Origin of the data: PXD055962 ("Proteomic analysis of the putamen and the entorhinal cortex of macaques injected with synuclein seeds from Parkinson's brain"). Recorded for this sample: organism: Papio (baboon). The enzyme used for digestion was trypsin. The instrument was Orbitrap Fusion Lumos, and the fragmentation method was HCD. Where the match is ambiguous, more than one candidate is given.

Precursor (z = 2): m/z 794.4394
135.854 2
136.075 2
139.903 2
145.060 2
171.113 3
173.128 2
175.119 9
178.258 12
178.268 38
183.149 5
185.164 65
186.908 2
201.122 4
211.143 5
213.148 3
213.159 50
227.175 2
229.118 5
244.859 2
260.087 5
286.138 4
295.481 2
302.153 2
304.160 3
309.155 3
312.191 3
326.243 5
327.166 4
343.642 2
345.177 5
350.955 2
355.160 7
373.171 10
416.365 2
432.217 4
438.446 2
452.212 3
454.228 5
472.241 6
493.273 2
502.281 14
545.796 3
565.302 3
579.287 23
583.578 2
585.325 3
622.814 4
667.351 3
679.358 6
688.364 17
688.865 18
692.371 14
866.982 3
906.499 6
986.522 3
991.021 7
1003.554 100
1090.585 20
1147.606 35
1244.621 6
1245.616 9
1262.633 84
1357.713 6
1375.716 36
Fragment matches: 175.119 y1+, 304.160 y2+, 432.217 y3+, 579.287 y4+, 692.371 y5+, 906.499 y7+, 1003.554 y8+, 502.281 y8++, 1090.585 y9+, 545.796 y9++, 1147.606 y10+, 1262.633 y11+, 1375.716 y12+, 688.364 y12++, 213.159 b2+, 326.243 b3+, 585.325 b6+, 986.522 y8-NH3+, 493.273 y8-H2O++, 565.302 y10-H2O++, 1244.621 y11-H2O+, 1245.616 y11-NH3+, 622.814 y11-H2O++, 1357.713 y12-H2O+, 679.358 y12-H2O++, 185.164 a2+, 145.060 internal GS, 183.149 internal PI-CO, 201.122 internal IN[Deamidated]-CO, 211.143 internal PI, 229.118 internal IN[Deamidated], 260.087 internal N[Deamidated]GS, 286.138 internal IN[Deamidated]G, 312.191 internal PIT, 373.171 internal IN[Deamidated]GS, 688.865 y12++ iso1
Top candidate: LVIN[Deamidated]GSPITIFQER
Probability correct: 0.99
Chemical formula: C72H118N18O22 | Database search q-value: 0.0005 | Residues the ladder does not order: L1-V2, I8-T9